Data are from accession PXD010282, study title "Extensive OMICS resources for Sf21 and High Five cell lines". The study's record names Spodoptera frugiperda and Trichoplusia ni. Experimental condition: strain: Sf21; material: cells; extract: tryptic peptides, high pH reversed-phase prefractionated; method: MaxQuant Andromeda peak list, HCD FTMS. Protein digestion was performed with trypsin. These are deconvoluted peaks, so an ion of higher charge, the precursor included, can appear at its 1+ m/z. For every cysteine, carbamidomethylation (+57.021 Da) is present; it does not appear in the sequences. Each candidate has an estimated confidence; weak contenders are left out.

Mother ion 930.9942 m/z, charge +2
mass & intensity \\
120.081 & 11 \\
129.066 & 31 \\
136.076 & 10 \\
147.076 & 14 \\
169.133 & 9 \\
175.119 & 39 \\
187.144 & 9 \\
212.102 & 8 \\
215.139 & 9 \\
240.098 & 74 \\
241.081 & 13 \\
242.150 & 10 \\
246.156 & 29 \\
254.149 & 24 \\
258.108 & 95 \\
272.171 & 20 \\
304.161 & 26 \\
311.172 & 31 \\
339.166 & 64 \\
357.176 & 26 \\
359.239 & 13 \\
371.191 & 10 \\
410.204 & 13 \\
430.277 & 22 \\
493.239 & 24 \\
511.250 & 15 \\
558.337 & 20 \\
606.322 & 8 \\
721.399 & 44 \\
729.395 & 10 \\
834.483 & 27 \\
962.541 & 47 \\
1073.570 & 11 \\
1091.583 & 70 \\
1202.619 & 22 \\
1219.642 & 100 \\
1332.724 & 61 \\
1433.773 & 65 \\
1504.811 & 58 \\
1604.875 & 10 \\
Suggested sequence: EQVATLQEQLYQAIAR
Assignment confidence: 99%
Elemental formula: C81H133N23O27
Mass error: -0.1 ppm
Observed mass: 1859.974 Da
Residues whose order the peaks leave open: E1-Q2
Fragment annotation:
| m/z | ion |
|---|---|
| 136.08 | Imm-Y |
| 175.12 | y1 |
| 187.14 | int(TL-CO) |
| 215.14 | int(TL) |
| 240.10 | b2-H2O |
| 241.08 | b2-NH3 |
| 242.15 | int(LQ) |
| 246.16 | y2 |
| 258.11 | b2 |
| 339.17 | b3-H2O |
| 357.18 | b3 |
| 359.24 | y3 |
| 371.19 | int(LQE) |
| 410.20 | b4-H2O |
| 430.28 | y4 |
| 511.25 | b5-H2O |
| 558.34 | y5 |
| 721.40 | y6 |
| 834.48 | y7 |
| 962.54 | y8 |
| 1073.57 | y9-H2O |
| 1091.58 | y9 |
| 1202.62 | y10-NH3 |
| 1219.64 | y10 |
| 1332.72 | y11 |
| 1433.77 | y12 |
| 1504.81 | y13 |